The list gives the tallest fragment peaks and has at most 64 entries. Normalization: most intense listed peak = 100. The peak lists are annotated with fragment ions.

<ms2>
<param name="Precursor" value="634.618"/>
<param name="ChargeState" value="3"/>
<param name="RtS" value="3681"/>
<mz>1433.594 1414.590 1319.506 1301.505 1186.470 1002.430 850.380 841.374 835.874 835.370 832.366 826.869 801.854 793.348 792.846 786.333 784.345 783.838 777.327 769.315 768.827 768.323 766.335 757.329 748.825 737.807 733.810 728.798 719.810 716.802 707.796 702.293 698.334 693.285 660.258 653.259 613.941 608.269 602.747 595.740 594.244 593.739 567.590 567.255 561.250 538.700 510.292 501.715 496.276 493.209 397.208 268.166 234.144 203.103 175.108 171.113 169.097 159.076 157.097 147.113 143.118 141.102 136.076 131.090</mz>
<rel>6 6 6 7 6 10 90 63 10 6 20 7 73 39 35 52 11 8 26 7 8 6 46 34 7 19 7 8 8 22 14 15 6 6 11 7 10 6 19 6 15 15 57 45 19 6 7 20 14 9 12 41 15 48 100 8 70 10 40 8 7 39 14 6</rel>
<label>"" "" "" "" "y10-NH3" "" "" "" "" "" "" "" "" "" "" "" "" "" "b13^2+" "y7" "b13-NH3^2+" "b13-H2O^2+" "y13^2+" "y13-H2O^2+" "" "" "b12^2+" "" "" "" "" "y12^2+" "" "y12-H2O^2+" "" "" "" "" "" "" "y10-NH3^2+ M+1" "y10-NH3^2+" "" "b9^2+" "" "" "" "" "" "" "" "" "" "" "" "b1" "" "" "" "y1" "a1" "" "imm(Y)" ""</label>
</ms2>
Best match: [+57.0215]-LAEQAERYDDM[+15.9949]ASAMK (confidence 20%) or [+57.0215]-LAEQAERYDDMASAM[+15.9949]K (confidence 5%) or none of these (confidence 75%)

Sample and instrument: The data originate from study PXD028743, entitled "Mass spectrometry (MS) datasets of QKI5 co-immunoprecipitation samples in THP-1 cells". The sample derives from Homo sapiens. The sample: strain: THP-1; material: nuclear lysate; treatment: IgG control immunoprecipitation. The proteins underwent trypsin digestion. Fragmentation by HCD; spectra measured on Q Exactive.